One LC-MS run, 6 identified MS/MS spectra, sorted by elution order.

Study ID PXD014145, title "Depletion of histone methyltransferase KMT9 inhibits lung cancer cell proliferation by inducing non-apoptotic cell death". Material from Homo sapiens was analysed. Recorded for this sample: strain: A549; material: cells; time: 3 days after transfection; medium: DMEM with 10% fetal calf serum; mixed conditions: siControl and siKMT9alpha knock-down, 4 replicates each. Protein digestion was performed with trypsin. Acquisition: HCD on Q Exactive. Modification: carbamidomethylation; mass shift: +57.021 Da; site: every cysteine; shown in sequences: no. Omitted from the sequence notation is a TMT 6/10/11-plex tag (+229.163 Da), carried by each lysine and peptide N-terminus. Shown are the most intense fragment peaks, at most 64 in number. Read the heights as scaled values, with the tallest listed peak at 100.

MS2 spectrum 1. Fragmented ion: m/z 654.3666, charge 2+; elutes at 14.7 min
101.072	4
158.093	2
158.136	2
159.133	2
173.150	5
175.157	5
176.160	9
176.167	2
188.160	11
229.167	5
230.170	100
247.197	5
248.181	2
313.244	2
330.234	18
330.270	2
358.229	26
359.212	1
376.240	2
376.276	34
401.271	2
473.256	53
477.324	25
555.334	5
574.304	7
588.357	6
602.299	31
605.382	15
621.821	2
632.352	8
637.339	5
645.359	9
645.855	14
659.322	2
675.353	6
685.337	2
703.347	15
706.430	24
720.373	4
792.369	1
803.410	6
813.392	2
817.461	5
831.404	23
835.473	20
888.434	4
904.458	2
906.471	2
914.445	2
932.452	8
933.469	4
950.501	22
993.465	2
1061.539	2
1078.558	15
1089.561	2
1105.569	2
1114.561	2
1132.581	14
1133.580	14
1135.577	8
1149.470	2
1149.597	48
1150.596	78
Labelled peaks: 101.072 [immonium Q]; 230.170 [whole tag]; 330.234 [a1]; 358.229 [b1]; 376.276 [y1]; 473.256 [b2]; 477.324 [y2]; 574.304 [a3]; 588.357 [y3-NH3]; 602.299 [b3]; 605.382 [y3]; 645.359 [prec-H2O^2]; 645.855 [prec-NH3^2]; 675.353 [a4]; 685.337 [b4-H2O]; 703.347 [b4]; 706.430 [y4]; 803.410 [a5]; 813.392 [b5-H2O]; 817.461 [y5-H2O]; 831.404 [b5]; 835.473 [y5]; 904.458 [a6]; 914.445 [b6-H2O]; 932.452 [b6]; 933.469 [y6-NH3]; 950.501 [y6]
Assignment: QDETQTK (confidence 0.99)
Calculated monoisotopic mass: 1306.7134 Da | Share of listed intensity explained: 63% | Protein: Catenin alpha-1 (CTNNA1, P35221) | Species: Homo sapiens

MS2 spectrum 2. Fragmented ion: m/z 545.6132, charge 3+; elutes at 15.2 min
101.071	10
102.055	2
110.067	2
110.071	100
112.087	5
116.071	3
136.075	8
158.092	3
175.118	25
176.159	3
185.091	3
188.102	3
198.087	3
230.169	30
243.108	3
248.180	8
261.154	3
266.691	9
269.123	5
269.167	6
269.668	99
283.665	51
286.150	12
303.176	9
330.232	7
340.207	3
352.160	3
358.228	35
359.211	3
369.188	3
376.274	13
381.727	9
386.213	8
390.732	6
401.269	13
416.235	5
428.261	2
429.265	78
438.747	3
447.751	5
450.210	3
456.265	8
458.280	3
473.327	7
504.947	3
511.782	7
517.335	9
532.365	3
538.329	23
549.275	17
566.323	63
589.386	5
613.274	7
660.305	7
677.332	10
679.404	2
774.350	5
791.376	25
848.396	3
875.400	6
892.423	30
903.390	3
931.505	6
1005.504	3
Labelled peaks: 101.071 [immonium Q]; 110.071 [immonium H]; 112.087 [immonium R-NH3]; 136.075 [immonium Y]; 158.092 [y1-NH3]; 175.118 [y1]; 230.169 [whole tag]; 243.108 [internal-NQ]; 283.665 [b3^2]; 286.150 [y2-NH3]; 303.176 [y2]; 330.232 [a1]; 340.207 [b4^2]; 358.228 [b1]; 381.727 [b5-H2O^2]; 386.213 [y3-CH4SO]; 390.732 [b5^2]; 401.269 [a2]; 429.265 [b2]; 438.747 [b6-H2O^2]; 447.751 [b6^2]; 450.210 [y3]; 511.782 [b7^2]; 538.329 [a3]; 549.275 [y4-CH4SO]; 566.323 [b3]; 613.274 [y4]; 677.332 [y5-CH4SO]; 679.404 [b4]; 791.376 [y6-CH4SO]; 892.423 [y7-CH4SO]; 1005.504 [y8-CH4SO]
Assignment: QAHLTNQYM(+15.99)QR (confidence 0.99)
Calculated monoisotopic mass: 1633.8198 Da | Share of listed intensity explained: 71% | Protein: Polyadenylate-binding protein 1 (PABPC1, P11940) | Species: Homo sapiens

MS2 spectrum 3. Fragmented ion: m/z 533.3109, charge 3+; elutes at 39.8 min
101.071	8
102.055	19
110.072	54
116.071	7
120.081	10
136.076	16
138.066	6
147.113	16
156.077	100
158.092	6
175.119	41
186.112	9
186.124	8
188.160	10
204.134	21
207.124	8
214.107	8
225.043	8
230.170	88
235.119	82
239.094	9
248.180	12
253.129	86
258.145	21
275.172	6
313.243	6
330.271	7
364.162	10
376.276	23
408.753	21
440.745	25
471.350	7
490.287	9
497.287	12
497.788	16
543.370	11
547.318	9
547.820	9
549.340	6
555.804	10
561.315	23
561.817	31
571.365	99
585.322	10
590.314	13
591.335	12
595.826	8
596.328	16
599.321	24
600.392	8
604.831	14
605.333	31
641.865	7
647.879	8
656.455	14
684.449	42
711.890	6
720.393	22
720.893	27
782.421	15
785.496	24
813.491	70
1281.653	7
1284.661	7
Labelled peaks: 136.076 [immonium Y]; 158.092 [y1-NH3]; 175.119 [y1]; 230.170 [whole tag]; 408.753 [b3^2]; 490.287 [b4^2]; 555.804 [b5^2]; 590.314 [b6-H2O^2]; 599.321 [b6^2]; 684.449 [b2-NH3]; 782.421 [y6]
Assignment: NKDYMSIIR (confidence 0.90)
Calculated monoisotopic mass: 1596.9063 Da | Share of listed intensity explained: 21% | Protein: Bifunctional UDP-N-acetylglucosamine 2-epimerase/N-acetylmannosamine kinase (GNE, Q9Y223) | Species: Homo sapiens

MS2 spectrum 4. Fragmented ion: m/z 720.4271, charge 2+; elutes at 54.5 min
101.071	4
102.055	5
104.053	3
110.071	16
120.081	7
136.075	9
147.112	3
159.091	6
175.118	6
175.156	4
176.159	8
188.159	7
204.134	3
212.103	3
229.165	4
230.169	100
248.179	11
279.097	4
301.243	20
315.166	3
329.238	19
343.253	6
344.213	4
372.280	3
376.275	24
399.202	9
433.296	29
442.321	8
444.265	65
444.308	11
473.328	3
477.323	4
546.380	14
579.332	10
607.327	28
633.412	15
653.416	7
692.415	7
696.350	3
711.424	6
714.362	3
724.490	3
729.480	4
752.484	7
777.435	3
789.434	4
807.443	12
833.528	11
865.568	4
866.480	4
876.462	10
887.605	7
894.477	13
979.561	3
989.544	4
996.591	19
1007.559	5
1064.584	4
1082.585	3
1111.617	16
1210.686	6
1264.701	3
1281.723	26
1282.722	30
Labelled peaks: 136.075 [immonium Y]; 230.169 [whole tag]; 279.097 [internal-DY]; 301.243 [a1]; 329.238 [b1]; 376.275 [y1]; 433.296 [y2]; 444.265 [b2]; 546.380 [y3]; 579.332 [a3]; 607.327 [b3]; 633.412 [y4]; 711.424 [prec-H2O^2]; 789.434 [b5-H2O]; 807.443 [b5]; 833.528 [y6]; 866.480 [a6]; 876.462 [b6-H2O]; 894.477 [b6]; 979.561 [y7-NH3]; 989.544 [b7-H2O]; 996.591 [y7]; 1007.559 [b7]; 1064.584 [b8]; 1111.617 [y8]
Assignment: VDYLSSLGK (confidence 0.99)
Calculated monoisotopic mass: 1438.8437 Da | Share of listed intensity explained: 64% | Protein: Flotillin-2 (FLOT2, Q14254) | Species: Homo sapiens

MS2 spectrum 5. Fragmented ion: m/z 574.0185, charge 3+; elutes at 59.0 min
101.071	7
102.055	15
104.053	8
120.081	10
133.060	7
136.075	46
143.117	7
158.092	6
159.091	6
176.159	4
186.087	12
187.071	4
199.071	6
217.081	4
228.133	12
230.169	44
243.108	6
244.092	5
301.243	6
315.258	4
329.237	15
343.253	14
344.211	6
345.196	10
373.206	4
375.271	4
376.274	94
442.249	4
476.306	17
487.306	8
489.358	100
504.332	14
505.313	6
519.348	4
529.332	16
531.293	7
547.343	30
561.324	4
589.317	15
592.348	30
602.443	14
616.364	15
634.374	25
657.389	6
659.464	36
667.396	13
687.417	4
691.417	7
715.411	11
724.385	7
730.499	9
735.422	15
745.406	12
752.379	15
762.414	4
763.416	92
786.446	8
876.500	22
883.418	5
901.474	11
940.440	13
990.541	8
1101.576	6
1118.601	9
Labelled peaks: 102.055 [immonium E]; 120.081 [immonium F]; 158.092 [internal-NA-CO]; 186.087 [internal-NA]; 199.071 [internal-SE-H2O]; 217.081 [internal-SE]; 228.133 [internal-LN]; 230.169 [whole tag]; 243.108 [internal-NAG]; 301.243 [a1]; 329.237 [b1]; 376.274 [y1]; 476.306 [b2]; 489.358 [y2]; 519.348 [a3]; 529.332 [b3-H2O]; 547.343 [b3]; 602.443 [y3]; 616.364 [b4-H2O]; 634.374 [b4]; 659.464 [y4]; 730.499 [y5]; 735.422 [a5]; 745.406 [b5-H2O]; 763.416 [b5]; 876.500 [b6]; 990.541 [b7]; 1101.576 [b9-NH3]; 1118.601 [b9]
Assignment: VFASELNAGIIK (confidence 0.99)
Calculated monoisotopic mass: 1719.0337 Da | Share of listed intensity explained: 67% | Protein: Leucine--tRNA ligase, cytoplasmic (LARS1, Q9P2J5) | Species: Homo sapiens
Probably mixed in: DPFYMGLYQK, charge 3, m/z 573.98; its peaks: 442.249 [b2]; 504.332 [y2]; 589.317 [b3]; 667.396 [y3]; 752.379 [b4]; 883.418 [b5]; 940.440 [b6]

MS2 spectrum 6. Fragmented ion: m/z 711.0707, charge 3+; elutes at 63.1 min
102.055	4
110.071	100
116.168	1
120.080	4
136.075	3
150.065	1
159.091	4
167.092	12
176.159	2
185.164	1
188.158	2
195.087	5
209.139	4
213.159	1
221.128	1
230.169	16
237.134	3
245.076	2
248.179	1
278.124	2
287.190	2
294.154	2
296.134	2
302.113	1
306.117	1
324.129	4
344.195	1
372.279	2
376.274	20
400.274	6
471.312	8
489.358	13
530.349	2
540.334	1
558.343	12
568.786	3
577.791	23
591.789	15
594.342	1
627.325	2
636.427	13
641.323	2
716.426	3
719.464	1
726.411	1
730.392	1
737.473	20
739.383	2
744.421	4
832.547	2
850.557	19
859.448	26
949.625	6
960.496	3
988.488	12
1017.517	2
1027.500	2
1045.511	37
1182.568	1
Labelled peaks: 102.055 [immonium E]; 110.071 [immonium H]; 120.080 [immonium F]; 159.091 [immonium W]; 167.092 [internal-GH-CO]; 185.164 [internal-VL-CO]; 195.087 [internal-GH]; 209.139 [internal-HV-CO]; 213.159 [internal-VL]; 230.169 [whole tag]; 237.134 [internal-HV]; 245.076 [internal-DE]; 287.190 [b1]; 294.154 [internal-GHV]; 302.113 [internal-WD]; 306.117 [internal-EGH-H2O]; 324.129 [internal-EGH]; 372.279 [a2]; 376.274 [y1]; 400.274 [b2]; 471.312 [b3]; 489.358 [y2]; 530.349 [a4]; 540.334 [b4-H2O]; 558.343 [b4]; 591.789 [b9^2]; 636.427 [y3]; 641.323 [b10^2]; 716.426 [a5]; 719.464 [y4-H2O]; 726.411 [b5-H2O]; 737.473 [y4]; 739.383 [b12-H2O^2]; 744.421 [b5]; 832.547 [y5-H2O]; 850.557 [y5]; 859.448 [b6]; 949.625 [y6]; 960.496 [a7]; 988.488 [b7]; 1017.517 [a8]; 1027.500 [b8-H2O]; 1045.511 [b8]; 1182.568 [b9]
Assignment: GLASWDEGHVLTFLK (confidence 0.99)
Calculated monoisotopic mass: 2130.1879 Da | Share of listed intensity explained: 90% | Protein: Sulfhydryl oxidase 2 (QSOX2, Q6ZRP7) | Species: Homo sapiens